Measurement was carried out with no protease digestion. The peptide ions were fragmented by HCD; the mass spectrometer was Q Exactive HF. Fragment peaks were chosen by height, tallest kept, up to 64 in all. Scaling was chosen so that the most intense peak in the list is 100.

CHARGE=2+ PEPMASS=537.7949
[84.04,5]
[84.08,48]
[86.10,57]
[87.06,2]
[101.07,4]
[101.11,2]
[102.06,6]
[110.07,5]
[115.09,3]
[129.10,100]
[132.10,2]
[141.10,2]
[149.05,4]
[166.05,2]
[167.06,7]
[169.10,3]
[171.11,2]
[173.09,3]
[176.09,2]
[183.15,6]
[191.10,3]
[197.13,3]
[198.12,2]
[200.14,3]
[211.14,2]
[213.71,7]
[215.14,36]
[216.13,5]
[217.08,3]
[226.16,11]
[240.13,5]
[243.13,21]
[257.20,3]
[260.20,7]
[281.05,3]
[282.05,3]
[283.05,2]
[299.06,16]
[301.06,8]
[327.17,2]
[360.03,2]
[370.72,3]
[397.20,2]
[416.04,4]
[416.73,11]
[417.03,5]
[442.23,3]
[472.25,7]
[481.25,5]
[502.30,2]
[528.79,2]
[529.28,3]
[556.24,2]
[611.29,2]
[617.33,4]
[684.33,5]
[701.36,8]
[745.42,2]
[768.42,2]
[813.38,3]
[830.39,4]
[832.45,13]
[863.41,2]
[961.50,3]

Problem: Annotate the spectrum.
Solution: L/I immonium (86.10) | K-NH3 immonium (84.08) | a2 (215.14) | b2 (243.13) | y7 (832.45) | y7++ (416.73) | y2 (260.20) | b8++ (472.25) | E immonium (102.06) | y8++ (481.25) | E-H2O immonium (84.04) | Q immonium (101.07) | y5 (617.33) | parent-NH3++ (529.28) | y8 (961.50) | y4 (502.30) | parent-H2O++ (528.79) | K immonium (101.11) | y1 (132.10) | N immonium (87.06) | y6 (745.42)

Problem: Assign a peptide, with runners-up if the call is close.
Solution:
1. LESKDNQKL (99%)

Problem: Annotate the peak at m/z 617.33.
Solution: For m/z 617.33, the assignment is y5: the last 5 residues (DNQKL), charge 1+.

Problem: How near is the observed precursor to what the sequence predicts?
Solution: The calculated value is m/z 537.7931, and the resulting error is +3.3 ppm.